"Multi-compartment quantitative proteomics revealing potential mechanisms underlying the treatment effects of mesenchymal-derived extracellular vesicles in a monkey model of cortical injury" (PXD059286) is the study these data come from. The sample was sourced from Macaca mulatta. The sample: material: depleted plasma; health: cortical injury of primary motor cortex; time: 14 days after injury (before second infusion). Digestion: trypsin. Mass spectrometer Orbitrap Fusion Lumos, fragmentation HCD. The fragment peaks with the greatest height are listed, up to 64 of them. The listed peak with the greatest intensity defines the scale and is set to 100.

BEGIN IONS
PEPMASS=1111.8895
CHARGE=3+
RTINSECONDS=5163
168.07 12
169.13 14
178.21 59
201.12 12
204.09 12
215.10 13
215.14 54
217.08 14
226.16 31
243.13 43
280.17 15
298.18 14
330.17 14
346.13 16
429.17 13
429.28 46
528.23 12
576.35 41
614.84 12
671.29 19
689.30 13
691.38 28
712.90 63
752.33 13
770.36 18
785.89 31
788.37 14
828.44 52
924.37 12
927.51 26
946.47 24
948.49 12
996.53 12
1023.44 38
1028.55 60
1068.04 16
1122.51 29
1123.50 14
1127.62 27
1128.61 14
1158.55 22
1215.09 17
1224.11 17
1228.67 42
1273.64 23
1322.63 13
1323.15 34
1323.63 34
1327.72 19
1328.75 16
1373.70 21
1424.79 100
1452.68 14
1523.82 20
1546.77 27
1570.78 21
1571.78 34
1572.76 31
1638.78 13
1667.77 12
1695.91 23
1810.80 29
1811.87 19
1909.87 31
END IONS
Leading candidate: LESEETVVLEAHDAN[+0.9840]GDVPVTVTVHDFPGKK (fairly high, 90%)
Modifications: deamidation on N15
Formula: C146H229N37O52
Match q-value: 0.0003
Marked peaks: 201.12 -> int. TV | 215.10 -> int. DV | 215.14 -> a2 | 217.08 -> int. ES | 243.13 -> b2 | 280.17 -> y5-NH3++ | 298.18 -> int. PVT | 330.17 -> b3 | 346.13 -> int. ESE | 429.28 -> y4 | 576.35 -> y5 | 614.84 -> y11++ | 671.29 -> b6-H2O | 689.30 -> b6 | 691.38 -> y6 | 712.90 -> y13++ | 770.36 -> b7-H2O | 788.37 -> b7 | 828.44 -> y7 | 927.51 -> y8 | 1028.55 -> y9 | 1127.62 -> y10 | 1224.11 -> y23++ | 1228.67 -> y11 | 1273.64 -> y24++ | 1327.72 -> y12 | 1373.70 -> y26++ | 1424.79 -> y13 | 1452.68 -> b13 | 1695.91 -> y16 | 1810.80 -> b17 | 1909.87 -> b18